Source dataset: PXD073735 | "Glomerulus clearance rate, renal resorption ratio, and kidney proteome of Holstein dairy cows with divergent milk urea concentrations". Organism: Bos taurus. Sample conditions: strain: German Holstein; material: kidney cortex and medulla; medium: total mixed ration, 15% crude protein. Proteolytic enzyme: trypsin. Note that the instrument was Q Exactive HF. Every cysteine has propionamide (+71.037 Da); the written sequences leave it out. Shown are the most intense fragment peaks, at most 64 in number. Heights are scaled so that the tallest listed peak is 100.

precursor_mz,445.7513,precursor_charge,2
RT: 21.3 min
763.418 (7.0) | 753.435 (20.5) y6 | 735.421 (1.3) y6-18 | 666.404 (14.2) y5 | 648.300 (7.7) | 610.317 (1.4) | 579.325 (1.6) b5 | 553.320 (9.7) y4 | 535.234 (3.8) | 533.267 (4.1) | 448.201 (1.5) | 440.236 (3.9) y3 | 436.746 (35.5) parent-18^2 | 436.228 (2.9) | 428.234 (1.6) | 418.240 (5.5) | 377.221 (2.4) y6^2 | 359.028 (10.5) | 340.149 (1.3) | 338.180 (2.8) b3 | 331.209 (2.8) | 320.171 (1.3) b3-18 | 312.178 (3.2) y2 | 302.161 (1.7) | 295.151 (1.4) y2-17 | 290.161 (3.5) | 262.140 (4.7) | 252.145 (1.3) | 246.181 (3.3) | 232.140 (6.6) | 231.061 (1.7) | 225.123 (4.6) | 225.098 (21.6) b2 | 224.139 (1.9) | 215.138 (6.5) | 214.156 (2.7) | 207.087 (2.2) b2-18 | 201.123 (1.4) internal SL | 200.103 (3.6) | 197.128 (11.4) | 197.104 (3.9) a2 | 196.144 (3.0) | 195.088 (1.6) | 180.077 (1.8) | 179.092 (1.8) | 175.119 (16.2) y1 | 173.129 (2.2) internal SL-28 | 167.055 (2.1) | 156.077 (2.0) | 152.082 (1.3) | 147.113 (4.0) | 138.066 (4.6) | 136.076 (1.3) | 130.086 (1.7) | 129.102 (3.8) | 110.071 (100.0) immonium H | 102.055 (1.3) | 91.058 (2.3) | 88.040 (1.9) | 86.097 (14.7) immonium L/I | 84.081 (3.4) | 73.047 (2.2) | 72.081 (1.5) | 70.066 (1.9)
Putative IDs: {"HSLLQHR": 0.65}
Observed mass: 889.488 Da